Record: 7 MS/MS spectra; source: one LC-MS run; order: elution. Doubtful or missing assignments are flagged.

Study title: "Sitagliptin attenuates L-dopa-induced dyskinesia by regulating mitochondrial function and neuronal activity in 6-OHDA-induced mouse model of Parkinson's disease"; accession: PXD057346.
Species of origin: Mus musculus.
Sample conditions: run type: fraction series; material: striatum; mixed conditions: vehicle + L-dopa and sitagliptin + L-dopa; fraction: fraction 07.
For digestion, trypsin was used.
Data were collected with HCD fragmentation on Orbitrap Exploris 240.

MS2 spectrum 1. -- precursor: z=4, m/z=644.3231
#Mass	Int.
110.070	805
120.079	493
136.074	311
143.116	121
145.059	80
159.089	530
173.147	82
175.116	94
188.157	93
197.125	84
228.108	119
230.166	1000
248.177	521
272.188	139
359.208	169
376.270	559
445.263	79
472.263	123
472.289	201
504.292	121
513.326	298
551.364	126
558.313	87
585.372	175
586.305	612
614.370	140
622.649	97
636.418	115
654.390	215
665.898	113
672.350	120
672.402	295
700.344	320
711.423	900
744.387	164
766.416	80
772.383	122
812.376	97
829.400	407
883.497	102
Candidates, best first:
* [TMT6plex]-GQGNWGPPGGEM[Oxidation]TFSIPTHK[TMT6plex] as its M+2 isotope, probability 70%
* [TMT6plex]-GQGNWGPP[Oxidation]GGEMTFSIPTHK[TMT6plex] as its M+2 isotope, probability 20%
The site of the modification is ambiguous.
Interpreted peaks (top candidate): 110.070 -> imm(H), 120.079 -> imm(F), 159.089 -> imm(W), 230.166 -> cleaved tag, 376.270 -> y1, 472.263 -> b3, 513.326 -> y2, 558.313 -> a4, 586.305 -> b4, 614.370 -> y3, 711.423 -> y4, 744.387 -> a5, 772.383 -> b5, 812.376 -> b6-17, 829.400 -> b6

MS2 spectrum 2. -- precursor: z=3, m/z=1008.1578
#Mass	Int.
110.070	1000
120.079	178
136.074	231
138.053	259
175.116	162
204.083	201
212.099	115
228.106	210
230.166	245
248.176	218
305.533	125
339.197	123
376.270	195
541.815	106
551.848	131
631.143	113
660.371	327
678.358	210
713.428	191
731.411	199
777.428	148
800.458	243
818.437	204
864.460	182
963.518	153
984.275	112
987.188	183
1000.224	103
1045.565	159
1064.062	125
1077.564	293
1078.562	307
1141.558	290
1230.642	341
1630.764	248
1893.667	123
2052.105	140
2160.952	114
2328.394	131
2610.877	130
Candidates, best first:
* [TMT6plex]-TM[Oxidation]SIVSYNHLGNNDGQNLSAPLQFR as its M+1 isotope, probability 90%
Monoisotopic mass: 3020.4977 Da
Share of listed intensity explained: 66%
Cleavages seen: 11 of 24
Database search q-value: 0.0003
Order not shown by the fragments: T1-I4, Y7-N8, H9-L10, G11-D14, G15-Q16, N17-L18, P21-F24
Interpreted peaks: 110.070 -> imm(H), 120.079 -> imm(F), 136.074 -> imm(Y), 175.116 -> y1, 230.166 -> cleaved tag, 339.197 -> internal-PLQ, 660.371 -> y5, 678.358 -> b4, 713.428 -> b5-64, 731.411 -> y6, 777.428 -> b5, 800.458 -> b6-64, 818.437 -> y7, 864.460 -> b6, 963.518 -> b7-64, 1045.565 -> y9, 1077.564 -> b8-64, 1078.562 -> b8-64 iso1, 1141.558 -> b8, 1230.642 -> y11, 1630.764 -> y15

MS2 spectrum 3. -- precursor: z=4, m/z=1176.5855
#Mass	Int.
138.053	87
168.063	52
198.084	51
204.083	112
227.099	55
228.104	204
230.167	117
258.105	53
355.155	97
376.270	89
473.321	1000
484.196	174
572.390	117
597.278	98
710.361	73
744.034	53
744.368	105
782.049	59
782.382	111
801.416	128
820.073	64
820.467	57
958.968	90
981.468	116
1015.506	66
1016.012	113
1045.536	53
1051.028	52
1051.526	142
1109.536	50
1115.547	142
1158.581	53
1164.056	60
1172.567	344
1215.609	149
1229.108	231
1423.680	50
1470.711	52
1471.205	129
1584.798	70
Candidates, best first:
* [TMT6plex]-EK[TMT6plex]EERGEAVDEGEIAENLPEQ[Deamidated]EILIQSVC[Carbamidomethyl]ETM[Oxidation]VPK[TMT6plex], probability 40%
* [TMT6plex]-EK[TMT6plex]EERGEAVDEGEIAENLPEQEILIQSVC[Carbamidomethyl]ETM[Oxidation]VPK[TMT6plex] as its M+1 isotope, probability 35%
* [TMT6plex]-EK[TMT6plex]EERGEAVDEGEIAENLPEQEILIQ[Deamidated]SVC[Carbamidomethyl]ETM[Oxidation]VPK[TMT6plex], probability 10%
Interpreted peaks (top candidate): 227.099 -> internal-PE, 230.167 -> cleaved tag, 258.105 -> internal-GEA, 376.270 -> y1, 473.321 -> y2, 572.390 -> y3, 744.034 -> b16^3, 744.368 -> b16^3 iso1, 782.049 -> b17^3, 782.382 -> b17^3 iso1, 801.416 -> b10^2, 820.467 -> y5, 958.968 -> b13^2, 1015.506 -> b14^2, 1016.012 -> b14^2 iso1, 1045.536 -> y7-64, 1051.028 -> b15^2, 1109.536 -> y7, 1115.547 -> b16^2, 1164.056 -> b17-17^2, 1172.567 -> b17^2, 1229.108 -> b18^2, 1423.680 -> y10, 1471.205 -> b22^2, 1584.798 -> b10-17

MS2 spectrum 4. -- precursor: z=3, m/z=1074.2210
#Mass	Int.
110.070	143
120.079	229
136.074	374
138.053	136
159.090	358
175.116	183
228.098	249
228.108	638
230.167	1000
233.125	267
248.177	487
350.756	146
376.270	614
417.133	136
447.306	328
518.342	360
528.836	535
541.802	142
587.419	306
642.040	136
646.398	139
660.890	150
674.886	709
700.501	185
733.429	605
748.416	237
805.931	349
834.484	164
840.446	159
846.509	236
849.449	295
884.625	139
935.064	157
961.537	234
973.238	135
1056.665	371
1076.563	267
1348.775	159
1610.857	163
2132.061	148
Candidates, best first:
* [TMT6plex]-K[TMT6plex]ILAGDYEFDSPYWDDISQAAK[TMT6plex] as its M+1 isotope, probability 99%
Monoisotopic mass: 3218.6744 Da
Share of listed intensity explained: 73%
Cleavages seen: 16 of 21
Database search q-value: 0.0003
Order not shown by the fragments: L3-A4, G5-D6, Y7-E8, P12-W14
Interpreted peaks: 120.079 -> imm(F), 136.074 -> imm(Y), 159.090 -> imm(W), 230.167 -> cleaved tag, 350.756 -> b2^2, 376.270 -> y1, 417.133 -> internal-WDD, 447.306 -> y2, 518.342 -> y3, 528.836 -> b6^2, 587.419 -> b1, 646.398 -> y4, 674.886 -> b8^2, 700.501 -> b2, 733.429 -> y5, 748.416 -> b9^2, 805.931 -> b10^2, 840.446 -> b11-18^2, 846.509 -> y6, 849.449 -> b11^2, 884.625 -> b4, 961.537 -> y7, 1056.665 -> b6, 1076.563 -> y8, 1348.775 -> b8, 1610.857 -> b10

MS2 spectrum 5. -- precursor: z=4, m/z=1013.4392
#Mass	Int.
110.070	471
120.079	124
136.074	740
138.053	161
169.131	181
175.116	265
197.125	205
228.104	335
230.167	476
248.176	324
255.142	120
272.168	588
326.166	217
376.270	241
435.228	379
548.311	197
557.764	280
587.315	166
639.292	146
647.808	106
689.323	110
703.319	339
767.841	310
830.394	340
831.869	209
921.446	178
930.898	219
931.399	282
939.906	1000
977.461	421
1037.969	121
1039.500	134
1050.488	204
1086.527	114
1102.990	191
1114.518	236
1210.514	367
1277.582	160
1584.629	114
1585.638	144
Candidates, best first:
* [TMT6plex]-IEDNEFHYQEQTDPVEYVENMC[Carbamidomethyl]ENMQLYPR as its M+1 isotope, probability 98%
Monoisotopic mass: 4048.7757 Da
Share of listed intensity explained: 85%
Cleavages seen: 18 of 29
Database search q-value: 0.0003
Order not shown by the fragments: I1-D3, N4-E5, T12-D13, P14-V15, E16-V18, E19-M21, N24-Q26
Interpreted peaks: 110.070 -> imm(H), 120.079 -> imm(F), 136.074 -> imm(Y), 169.131 -> internal-PV-28, 175.116 -> y1, 197.125 -> internal-PV, 230.167 -> cleaved tag, 255.142 -> y2-17, 272.168 -> y2, 326.166 -> internal-PVE, 435.228 -> y3, 548.311 -> y4, 557.764 -> b7^2, 587.315 -> b3, 639.292 -> b8^2, 703.319 -> b9^2, 767.841 -> b10^2, 830.394 -> b5, 831.869 -> b11^2, 921.446 -> y7, 930.898 -> b13-18^2, 931.399 -> b13-17^2, 939.906 -> b13^2, 977.461 -> b6, 1037.969 -> b15^2, 1050.488 -> y8, 1086.527 -> a7, 1114.518 -> b7, 1210.514 -> y9, 1277.582 -> b8, 1584.629 -> y12, 1585.638 -> y12 iso1

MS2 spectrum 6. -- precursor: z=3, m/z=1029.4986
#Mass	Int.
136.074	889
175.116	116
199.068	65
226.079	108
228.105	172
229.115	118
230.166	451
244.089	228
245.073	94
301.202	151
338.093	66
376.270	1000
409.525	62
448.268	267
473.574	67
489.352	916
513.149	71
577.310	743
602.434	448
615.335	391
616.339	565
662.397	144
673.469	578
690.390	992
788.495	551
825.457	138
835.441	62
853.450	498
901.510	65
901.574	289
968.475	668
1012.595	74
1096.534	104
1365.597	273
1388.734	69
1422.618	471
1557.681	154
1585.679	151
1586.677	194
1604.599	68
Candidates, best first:
* [TMT6plex]-AFELYDQDGN[Ammonia-loss]GYIDENELDALLK[TMT6plex], probability 70%
Interpreted peaks: 136.074 -> imm(Y), 229.115 -> internal-ID, 230.166 -> cleaved tag, 244.089 -> internal-DQ, 245.073 -> internal-DE, 301.202 -> b1, 376.270 -> y1, 448.268 -> b2, 489.352 -> y2, 577.310 -> b3, 602.434 -> y3, 662.397 -> a4, 673.469 -> y4, 690.390 -> b4, 788.495 -> y5, 825.457 -> a5, 835.441 -> b5-18, 853.450 -> b5, 901.574 -> y6, 968.475 -> b6, 1096.534 -> b7, 1365.597 -> b10, 1388.734 -> y10, 1422.618 -> b11, 1557.681 -> a12, 1585.679 -> b12, 1586.677 -> b12 iso1

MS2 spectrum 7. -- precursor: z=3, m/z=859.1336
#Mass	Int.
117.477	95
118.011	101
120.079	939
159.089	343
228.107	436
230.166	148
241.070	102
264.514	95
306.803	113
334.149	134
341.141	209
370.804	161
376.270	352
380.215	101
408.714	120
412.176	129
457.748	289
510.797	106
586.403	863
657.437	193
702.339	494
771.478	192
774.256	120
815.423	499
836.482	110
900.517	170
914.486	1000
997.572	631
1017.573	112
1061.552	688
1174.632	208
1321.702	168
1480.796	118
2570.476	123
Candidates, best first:
* [TMT6plex]-K[Succinyl]EDLVFIFWAPENAPLK[TMT6plex], probability 90%
Monoisotopic mass: 2574.4140 Da
Share of listed intensity explained: 79%
Cleavages seen: 12 of 16
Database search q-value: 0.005
Order not shown by the fragments: K1-D3, W9-A10, P15-L16
Interpreted peaks: 120.079 -> imm(F), 159.089 -> imm(W), 230.166 -> cleaved tag, 334.149 -> internal-FW, 341.141 -> internal-PEN, 376.270 -> y1, 412.176 -> internal-APEN, 457.748 -> b5^2, 586.403 -> y3, 657.437 -> y4, 702.339 -> b3, 771.478 -> y5, 815.423 -> b4, 900.517 -> y6, 914.486 -> b5, 997.572 -> y7, 1061.552 -> b6, 1174.632 -> b7, 1321.702 -> b8